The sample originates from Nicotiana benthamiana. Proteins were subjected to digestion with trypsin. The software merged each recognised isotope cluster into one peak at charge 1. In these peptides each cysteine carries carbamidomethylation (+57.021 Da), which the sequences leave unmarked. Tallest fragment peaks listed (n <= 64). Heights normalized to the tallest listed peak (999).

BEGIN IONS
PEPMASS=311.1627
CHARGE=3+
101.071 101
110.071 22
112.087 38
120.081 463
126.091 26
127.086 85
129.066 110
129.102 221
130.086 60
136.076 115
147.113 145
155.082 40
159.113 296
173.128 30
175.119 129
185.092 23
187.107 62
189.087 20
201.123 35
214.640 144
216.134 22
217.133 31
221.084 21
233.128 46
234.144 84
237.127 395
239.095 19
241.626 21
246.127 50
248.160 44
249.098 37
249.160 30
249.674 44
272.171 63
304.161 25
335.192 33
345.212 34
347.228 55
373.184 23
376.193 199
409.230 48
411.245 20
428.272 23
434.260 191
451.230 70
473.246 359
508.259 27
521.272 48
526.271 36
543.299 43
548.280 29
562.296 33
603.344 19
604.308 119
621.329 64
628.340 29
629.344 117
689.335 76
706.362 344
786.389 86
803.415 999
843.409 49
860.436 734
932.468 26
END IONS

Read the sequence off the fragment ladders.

The uncharged mass of the precursor at m/z 311.1627 (3+) is 930.466 Da.

For the y series, read from the C-terminus and start from water plus a proton (19.018):
y1 175.119: +156.101 = R
y2 272.171: +97.052 = P
y3 428.272: +156.101 = R
y4 543.299: +115.027 = D
y5 706.362: +163.063 = Y
y6 803.415: +97.053 = P
y7 860.436: +57.021 = G
Step from the last y ion to MH+: 71.04 = A

This spectrum was matched to AGPYDRPR, which has a computed mass of 930.467 Da.

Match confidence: 0.99
Explained peaks:
- a2, 101.071
- immonium R-NH3, 112.087
- internal-GP-CO, 127.086
- b2, 129.066
- immonium Y, 136.076
- internal-GP, 155.082
- y1, 175.119
- y3++, 214.640
- y2, 272.171
- y3-NH3, 411.245
- y3, 428.272
- y4-NH3, 526.271
- y4, 543.299
- y5-NH3, 689.335
- y5, 706.362
- y6-NH3, 786.389
- y6, 803.415
- y7-NH3, 843.409
- y7, 860.436